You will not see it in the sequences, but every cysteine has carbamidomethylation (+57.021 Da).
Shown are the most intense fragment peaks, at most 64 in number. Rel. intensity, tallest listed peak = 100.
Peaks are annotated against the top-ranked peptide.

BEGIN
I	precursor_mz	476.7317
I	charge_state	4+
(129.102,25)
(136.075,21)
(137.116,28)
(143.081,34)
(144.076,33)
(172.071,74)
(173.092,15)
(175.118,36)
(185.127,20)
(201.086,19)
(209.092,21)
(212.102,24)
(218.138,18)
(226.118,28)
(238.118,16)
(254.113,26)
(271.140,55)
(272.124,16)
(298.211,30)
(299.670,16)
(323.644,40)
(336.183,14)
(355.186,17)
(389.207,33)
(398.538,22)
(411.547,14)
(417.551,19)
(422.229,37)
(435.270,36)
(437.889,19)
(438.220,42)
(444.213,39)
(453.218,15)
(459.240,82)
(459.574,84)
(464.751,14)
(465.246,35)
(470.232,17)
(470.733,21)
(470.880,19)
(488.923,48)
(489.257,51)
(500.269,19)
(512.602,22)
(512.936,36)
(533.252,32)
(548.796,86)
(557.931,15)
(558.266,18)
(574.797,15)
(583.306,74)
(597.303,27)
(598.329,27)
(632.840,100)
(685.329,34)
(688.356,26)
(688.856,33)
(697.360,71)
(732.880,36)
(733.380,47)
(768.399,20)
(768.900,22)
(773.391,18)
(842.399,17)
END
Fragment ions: a2 (144.08); b2 (172.07); y1 (175.12); b3-NH3 (254.11); b3 (271.14); internal-AAE (272.12); y5(2+) (336.18); y7(2+) (464.75); y8(2+) (500.27); y9(2+) (548.80); y10-H3PO4(2+) (583.31); y11-H3PO4(2+) (632.84); y12-H3PO4(2+) (697.36); y13-H3PO4(2+) (732.88); y13-H3PO4(2+)+i (733.38); y14-H3PO4(2+) (768.40); y14-H3PO4(2+)+i (768.90)
Shortlist:
1. NGVAAEVS(ph)PAKEENPRR (prob. 0.99)
PTMs: phosphorylation on S8
Formula: C75H127N26O30P
Error: +1.5 ppm
Bonds covered: 7 of 16
Species: Homo sapiens
Order taken from the database: N1-G2, A4-S8, K11-E12, E13-R16

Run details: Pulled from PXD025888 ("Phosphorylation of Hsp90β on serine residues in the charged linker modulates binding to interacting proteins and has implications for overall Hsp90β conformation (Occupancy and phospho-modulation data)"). Taxon: Homo sapiens. Mass spectrometer used: Orbitrap Fusion.